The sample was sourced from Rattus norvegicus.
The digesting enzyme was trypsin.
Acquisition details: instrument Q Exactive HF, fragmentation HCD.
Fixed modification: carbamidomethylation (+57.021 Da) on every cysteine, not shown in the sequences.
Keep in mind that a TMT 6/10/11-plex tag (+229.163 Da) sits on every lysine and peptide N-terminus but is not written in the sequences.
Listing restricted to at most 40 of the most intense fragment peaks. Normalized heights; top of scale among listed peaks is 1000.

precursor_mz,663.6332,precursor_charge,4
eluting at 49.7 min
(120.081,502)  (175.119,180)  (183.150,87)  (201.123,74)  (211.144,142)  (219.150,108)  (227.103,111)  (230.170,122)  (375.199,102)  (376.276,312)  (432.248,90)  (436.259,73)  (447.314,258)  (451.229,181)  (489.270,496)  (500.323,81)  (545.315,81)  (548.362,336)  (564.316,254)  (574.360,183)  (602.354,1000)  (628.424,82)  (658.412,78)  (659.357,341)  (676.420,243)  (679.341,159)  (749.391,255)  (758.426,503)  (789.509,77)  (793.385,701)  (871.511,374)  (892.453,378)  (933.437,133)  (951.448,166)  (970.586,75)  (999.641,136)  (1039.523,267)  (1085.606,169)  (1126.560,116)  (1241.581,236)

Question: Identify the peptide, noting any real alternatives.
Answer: ISDNVLVDINNPEPLIQTAK (99%)

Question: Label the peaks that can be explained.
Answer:
m/z 376.276: y1+
m/z 447.314: y2+
m/z 548.362: y3+
m/z 676.420: y4+
m/z 789.509: y5+
m/z 999.641: y7+
m/z 500.323: y7++
m/z 545.315: b3+
m/z 659.357: b4+
m/z 758.426: b5+
m/z 871.511: b6+
m/z 970.586: b7+
m/z 1085.606: b8+
m/z 658.412: y4-H2O+
m/z 230.170: tag ion

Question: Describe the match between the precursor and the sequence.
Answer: Referenced to the computed m/z of 663.6310, the error is +3.4 ppm.

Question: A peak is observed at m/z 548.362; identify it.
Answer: m/z 548.362 represents y3+, namely the last 3 residues (TAK), charge 1+.

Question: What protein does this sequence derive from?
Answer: T-complex protein 1 subunit epsilon (Cct5, Q68FQ0), residues 151 to 170; number of other genes with the same peptide: 1.

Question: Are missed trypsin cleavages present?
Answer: There are none.